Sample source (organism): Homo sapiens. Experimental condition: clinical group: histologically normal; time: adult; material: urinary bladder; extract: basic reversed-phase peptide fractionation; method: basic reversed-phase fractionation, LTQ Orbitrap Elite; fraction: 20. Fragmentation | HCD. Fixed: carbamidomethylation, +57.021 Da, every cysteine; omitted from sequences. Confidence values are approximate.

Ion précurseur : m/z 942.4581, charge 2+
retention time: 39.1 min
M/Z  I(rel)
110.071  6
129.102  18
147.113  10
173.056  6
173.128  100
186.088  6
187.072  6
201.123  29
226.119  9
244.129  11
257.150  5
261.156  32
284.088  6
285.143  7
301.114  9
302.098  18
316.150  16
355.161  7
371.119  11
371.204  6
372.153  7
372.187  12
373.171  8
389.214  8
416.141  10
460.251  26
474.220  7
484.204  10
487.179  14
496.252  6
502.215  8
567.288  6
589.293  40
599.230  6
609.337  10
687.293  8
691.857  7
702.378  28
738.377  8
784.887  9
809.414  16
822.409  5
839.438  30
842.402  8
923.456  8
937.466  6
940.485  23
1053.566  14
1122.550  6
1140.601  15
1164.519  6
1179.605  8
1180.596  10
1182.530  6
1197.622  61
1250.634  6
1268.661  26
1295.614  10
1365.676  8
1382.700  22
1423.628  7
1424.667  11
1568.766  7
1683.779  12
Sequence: SIDGENAGSLTHIEAQNK [firm, 99%]
Molecular formula: C77H126N24O31 | Mass error: -0.2 ppm | Backbone bonds with an ion: 16 of 17 | Species: Homo sapiens | Measured neutral mass: 1882.902 Da | Residues the ladder does not order: S1-I2
Identified fragments: 110.071 is Imm-H | 129.102 is y1-H2O+ | 147.113 is y1+ | 173.056 is int(DG) | 173.128 is a2+ | 186.088 is int(NA) | 187.072 is int(GE) | 201.123 is b2+ | 244.129 is y2-NH3+ | 261.156 is y2+ | 284.088 is int(DGE-H2O) | 301.114 is int(GEN) | 302.098 is int(DGE) | 316.150 is b3+ | 355.161 is b4-H2O+ | 371.204 is y3-H2O+ | 372.153 is int(GENA) | 372.187 is y3-NH3+ | 373.171 is b4+ | 389.214 is y3+ | 416.141 is int(DGEN) | 460.251 is y4+ | 474.220 is a5+ | 484.204 is b5-H2O+ | 502.215 is b5+ | 589.293 is y5+ | 599.230 is b6-NH3+ | 687.293 is b7+ | 691.857 is y13++ | 702.378 is y6+ | 784.887 is y15++ | 822.409 is y7-NH3+ | 839.438 is y7+ | 842.402 is y16++ | 923.456 is y8-NH3+ | 940.485 is y8+ | 1053.566 is y9+ | 1140.601 is y10+ | 1164.519 is b12-H2O+ | 1179.605 is y11-H2O+ | 1180.596 is y11-NH3+ | 1182.530 is b12+ | 1197.622 is y11+ | 1268.661 is y12+ | 1295.614 is b13+ | 1365.676 is y13-NH3+ | 1382.700 is y13+ | 1424.667 is b14+ | 1568.766 is y15+ | 1683.779 is y16+